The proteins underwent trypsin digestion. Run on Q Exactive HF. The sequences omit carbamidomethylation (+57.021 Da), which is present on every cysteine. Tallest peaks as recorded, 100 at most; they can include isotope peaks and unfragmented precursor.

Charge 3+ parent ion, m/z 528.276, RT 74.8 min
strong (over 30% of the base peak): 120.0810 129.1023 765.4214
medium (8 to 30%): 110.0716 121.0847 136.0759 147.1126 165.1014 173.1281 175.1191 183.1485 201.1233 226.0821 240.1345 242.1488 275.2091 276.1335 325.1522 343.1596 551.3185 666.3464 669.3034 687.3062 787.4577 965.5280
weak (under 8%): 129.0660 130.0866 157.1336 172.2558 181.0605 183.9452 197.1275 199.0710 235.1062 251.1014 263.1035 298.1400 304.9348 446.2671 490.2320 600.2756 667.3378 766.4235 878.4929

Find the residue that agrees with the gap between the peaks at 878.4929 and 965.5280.
The distance between the peaks is 87.0351, which fits the residue mass of serine (S), 87.0320.

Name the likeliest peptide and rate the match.
QDVFQSIVDFEKK
Conf.: confident, 99%

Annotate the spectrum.
Imm-F at 120.0810, Imm-F 13C at 121.0847, y1-H2O at 129.1023, y1-NH3 at 130.0866, y1 at 147.1126, int(SI-CO) at 173.1281, int(SI) at 201.1233, b2-H2O at 226.0821, int(DF-CO) at 235.1062, int(DF) at 263.1035, y2 at 275.2091, int(FQ) at 276.1335, b3-H2O at 325.1522, b3 at 343.1596, b4 at 490.2320, y4 at 551.3185, b5-H2O at 600.2756, y5 at 666.3464, b6-H2O at 687.3062, y6 at 765.4214, y6 13C at 766.4235, y7 at 878.4929, y8 at 965.5280